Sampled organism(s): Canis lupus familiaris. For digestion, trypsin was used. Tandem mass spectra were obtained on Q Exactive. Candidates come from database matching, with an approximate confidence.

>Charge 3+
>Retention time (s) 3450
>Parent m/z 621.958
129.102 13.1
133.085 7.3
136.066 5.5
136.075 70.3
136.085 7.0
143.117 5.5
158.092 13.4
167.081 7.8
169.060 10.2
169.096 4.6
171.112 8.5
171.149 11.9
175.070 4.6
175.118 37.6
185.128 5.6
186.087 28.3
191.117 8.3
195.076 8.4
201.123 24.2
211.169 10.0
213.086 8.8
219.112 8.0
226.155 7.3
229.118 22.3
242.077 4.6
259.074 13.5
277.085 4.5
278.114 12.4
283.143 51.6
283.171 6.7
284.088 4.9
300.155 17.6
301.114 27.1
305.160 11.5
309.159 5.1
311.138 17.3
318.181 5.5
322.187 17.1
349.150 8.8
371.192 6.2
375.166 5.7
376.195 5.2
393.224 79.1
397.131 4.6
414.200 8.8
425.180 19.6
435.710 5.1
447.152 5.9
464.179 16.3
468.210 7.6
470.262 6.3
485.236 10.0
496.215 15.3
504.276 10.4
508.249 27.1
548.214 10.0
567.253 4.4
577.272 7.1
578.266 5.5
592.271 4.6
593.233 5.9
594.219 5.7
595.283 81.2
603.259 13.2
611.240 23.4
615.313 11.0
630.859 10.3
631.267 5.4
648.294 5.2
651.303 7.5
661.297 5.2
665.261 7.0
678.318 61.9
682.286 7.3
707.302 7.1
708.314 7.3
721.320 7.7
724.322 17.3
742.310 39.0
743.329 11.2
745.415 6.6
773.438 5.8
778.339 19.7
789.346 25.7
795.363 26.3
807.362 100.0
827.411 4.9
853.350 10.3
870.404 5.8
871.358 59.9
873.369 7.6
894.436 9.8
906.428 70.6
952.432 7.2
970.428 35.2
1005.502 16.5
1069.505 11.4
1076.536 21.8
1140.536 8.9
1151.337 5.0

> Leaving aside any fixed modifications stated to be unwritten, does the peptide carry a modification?
Yes, the peptide has oxidation on M11.

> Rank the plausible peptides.
FYNADIAVVEM(+15.99)SDAFR - 99%

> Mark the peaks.
immonium Y at 136.075 | internal AV-CO at 143.117 | y1-NH3 at 158.092 | internal AV at 171.112 | y1 at 175.118 | internal IA at 185.128 | internal NA at 186.087 | internal AF-CO at 191.117 | internal DI-CO at 201.123 | internal AF at 219.112 | internal DI at 229.118 | internal EM(+15.99)-H2O at 259.074 | internal EM(+15.99) at 277.085 | internal YN at 278.114 | a2 at 283.143 | internal ADI at 300.155 | internal NAD at 301.114 | y2-NH3 at 305.160 | b2 at 311.138 | y2 at 322.187 | internal YNA at 349.150 | internal ADIA at 371.192 | y3-NH3 at 376.195 | y3 at 393.224 | internal NADI at 414.200 | b3 at 425.180 | internal YNAD at 464.179 | b4 at 496.215 | y4 at 508.249 | y5-H2O at 577.272 | b5-H2O at 593.233 | b5-NH3 at 594.219 | y5 at 595.283 | b5 at 611.240 | y6-CH4SO at 678.318 | b6-NH3 at 707.302 | b6 at 724.322 | y6 at 742.310 | b7-NH3 at 778.339 | b7 at 795.363 | y7-CH4SO at 807.362 | y7-H2O at 853.350 | y7 at 871.358 | b8 at 894.436 | y8-CH4SO at 906.428 | y8 at 970.428 | y9-CH4SO at 1005.502 | y9 at 1069.505 | y10-CH4SO at 1076.536 | y10 at 1140.536